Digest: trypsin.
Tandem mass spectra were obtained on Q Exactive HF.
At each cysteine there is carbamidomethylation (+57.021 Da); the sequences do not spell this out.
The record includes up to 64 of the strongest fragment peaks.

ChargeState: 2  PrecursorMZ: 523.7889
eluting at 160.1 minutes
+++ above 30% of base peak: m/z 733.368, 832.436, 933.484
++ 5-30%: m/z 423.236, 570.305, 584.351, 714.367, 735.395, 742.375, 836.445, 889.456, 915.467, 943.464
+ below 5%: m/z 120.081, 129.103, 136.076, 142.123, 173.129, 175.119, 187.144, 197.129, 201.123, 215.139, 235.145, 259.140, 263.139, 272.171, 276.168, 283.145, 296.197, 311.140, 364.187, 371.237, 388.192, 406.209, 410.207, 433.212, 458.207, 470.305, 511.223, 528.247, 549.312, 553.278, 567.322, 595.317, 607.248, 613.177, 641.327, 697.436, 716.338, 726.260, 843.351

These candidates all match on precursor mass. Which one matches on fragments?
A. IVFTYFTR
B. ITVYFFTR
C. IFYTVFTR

Option: B; peptide: ITVYFFTR. The number of matched b and y ions is 4 for A, 8 for B and 4 for C.

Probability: 0.99
Peak labels: 120.081 = Imm-F, 136.076 = Imm-Y, 173.129 = int(TV-CO), 175.119 = y1, 187.144 = a2, 197.129 = b2-H2O, 201.123 = int(TV), 215.139 = b2, 235.145 = int(VY-CO), 259.140 = y2-NH3, 263.139 = int(VY), 276.168 = y2, 283.145 = int(YF-CO), 296.197 = b3-H2O, 311.140 = int(YF), 364.187 = int(TVY), 406.209 = y3-NH3, 410.207 = int(VYF), 423.236 = y3, 458.207 = int(YFF), 553.278 = y4-NH3, 570.305 = y4, 716.338 = y5-NH3, 733.368 = y5, 832.436 = y6, 915.467 = y7-H2O, 933.484 = y7